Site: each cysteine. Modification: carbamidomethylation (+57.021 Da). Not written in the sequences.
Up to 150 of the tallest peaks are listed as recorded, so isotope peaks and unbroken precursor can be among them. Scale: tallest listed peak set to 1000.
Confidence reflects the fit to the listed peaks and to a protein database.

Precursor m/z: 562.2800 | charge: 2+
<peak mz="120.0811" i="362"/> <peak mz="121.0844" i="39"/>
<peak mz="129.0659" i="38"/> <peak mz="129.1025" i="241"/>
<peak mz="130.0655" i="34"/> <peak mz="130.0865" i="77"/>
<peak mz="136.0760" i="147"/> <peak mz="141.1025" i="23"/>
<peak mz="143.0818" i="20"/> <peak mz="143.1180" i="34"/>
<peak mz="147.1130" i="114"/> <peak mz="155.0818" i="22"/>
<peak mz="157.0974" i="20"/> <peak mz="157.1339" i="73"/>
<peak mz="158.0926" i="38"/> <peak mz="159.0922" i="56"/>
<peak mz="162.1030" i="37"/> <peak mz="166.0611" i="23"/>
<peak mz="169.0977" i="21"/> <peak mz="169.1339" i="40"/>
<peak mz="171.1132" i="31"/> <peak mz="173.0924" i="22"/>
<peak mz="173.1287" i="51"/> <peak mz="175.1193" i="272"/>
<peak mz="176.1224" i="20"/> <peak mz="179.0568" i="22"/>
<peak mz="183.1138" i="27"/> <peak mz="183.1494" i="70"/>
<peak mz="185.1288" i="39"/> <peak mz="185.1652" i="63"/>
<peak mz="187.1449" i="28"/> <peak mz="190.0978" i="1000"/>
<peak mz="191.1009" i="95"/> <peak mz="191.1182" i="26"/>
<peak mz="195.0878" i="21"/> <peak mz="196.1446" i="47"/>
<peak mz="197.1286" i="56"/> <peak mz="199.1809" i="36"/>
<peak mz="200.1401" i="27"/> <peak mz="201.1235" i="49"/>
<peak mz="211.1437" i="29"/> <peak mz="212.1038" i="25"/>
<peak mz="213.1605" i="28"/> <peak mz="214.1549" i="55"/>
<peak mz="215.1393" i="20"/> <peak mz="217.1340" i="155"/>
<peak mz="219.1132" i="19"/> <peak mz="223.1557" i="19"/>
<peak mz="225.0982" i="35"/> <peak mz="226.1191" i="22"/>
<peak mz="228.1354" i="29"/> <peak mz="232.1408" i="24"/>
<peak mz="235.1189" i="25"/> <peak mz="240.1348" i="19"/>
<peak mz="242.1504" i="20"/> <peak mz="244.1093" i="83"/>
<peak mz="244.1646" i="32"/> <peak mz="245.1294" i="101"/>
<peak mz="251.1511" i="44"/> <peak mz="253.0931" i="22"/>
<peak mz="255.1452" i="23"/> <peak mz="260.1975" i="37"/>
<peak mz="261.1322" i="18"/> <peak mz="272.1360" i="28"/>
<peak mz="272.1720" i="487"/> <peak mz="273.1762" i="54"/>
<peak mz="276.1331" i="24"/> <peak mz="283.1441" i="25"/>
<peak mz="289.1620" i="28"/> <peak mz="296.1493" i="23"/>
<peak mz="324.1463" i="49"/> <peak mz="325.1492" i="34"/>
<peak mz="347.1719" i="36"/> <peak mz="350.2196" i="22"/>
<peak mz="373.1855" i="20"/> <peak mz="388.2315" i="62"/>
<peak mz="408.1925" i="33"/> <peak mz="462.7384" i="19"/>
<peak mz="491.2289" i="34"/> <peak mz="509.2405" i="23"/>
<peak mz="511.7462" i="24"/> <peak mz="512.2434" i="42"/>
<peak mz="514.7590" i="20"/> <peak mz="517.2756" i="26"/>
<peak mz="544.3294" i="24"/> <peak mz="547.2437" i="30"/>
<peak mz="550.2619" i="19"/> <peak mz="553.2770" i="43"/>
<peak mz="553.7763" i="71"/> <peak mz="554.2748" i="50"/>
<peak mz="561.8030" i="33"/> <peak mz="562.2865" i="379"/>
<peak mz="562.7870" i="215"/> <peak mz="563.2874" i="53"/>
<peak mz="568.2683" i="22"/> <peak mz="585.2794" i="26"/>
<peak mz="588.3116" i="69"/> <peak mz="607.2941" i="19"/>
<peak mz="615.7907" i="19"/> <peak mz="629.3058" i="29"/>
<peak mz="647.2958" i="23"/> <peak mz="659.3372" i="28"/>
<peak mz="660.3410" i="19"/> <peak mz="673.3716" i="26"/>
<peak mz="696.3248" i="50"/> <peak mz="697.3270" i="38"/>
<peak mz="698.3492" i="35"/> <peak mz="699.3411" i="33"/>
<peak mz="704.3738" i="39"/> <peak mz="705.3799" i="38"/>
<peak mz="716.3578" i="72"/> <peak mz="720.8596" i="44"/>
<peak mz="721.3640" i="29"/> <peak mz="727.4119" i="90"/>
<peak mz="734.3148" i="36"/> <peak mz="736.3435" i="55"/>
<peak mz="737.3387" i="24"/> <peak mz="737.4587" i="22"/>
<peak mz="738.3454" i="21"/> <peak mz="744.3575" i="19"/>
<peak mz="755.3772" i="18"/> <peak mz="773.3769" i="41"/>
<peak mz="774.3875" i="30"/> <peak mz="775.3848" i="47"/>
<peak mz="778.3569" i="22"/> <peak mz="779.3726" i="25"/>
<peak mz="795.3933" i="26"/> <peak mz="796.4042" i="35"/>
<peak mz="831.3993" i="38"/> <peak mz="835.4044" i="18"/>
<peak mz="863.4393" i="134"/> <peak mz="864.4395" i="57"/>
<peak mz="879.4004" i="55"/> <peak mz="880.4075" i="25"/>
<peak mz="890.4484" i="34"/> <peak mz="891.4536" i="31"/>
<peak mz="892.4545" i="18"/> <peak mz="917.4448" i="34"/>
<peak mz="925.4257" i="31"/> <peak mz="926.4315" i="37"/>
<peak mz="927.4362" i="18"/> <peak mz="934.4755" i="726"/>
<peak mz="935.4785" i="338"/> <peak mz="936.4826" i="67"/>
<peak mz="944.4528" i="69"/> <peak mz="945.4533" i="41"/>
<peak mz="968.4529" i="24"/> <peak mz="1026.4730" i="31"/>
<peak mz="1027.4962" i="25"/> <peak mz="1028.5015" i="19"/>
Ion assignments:
y1+ +R: 175.1193
y2+ +N: 289.1620
y3+ +V: 388.2315
y4+ +E: 517.2756
y5+ +A: 588.3116
y7+ +FQ: 863.4393
y8+ +A: 934.4755
b3+ +(ac)-FAF: 408.1925
b5+ +QA: 607.2941
b7+ +EV: 835.4044
y1-NH3+: 158.0926
y2-NH3+: 272.1360
y6-NH3+: 699.3411
y8-NH3+: 917.4448
p-H2O++: 553.2770
internal-AFQ: 347.1719
immonium F: 120.0811
immonium F 13C: 121.0844
y1+ 13C: 176.1224
y7+ 13C: 864.4395
y8+ 13C: 935.4785
y8+ 13C2: 936.4826
Candidates:
1. (ac)-FAFQAEVNR - 0.99
Modifications: acetylation on the N-terminus
Theoretical neutral mass: 1122.5458 Da
Backbone bonds with an ion: 8 of 8
Observed mass: 1122.545 Da

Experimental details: Source organism: Homo sapiens. Conditions of this sample: run type: fraction series; strain: HEK293; material: cells; dose: 250 µg peptide; fraction: 06. Digestion was done with trypsin. Fragment ions were generated by HCD.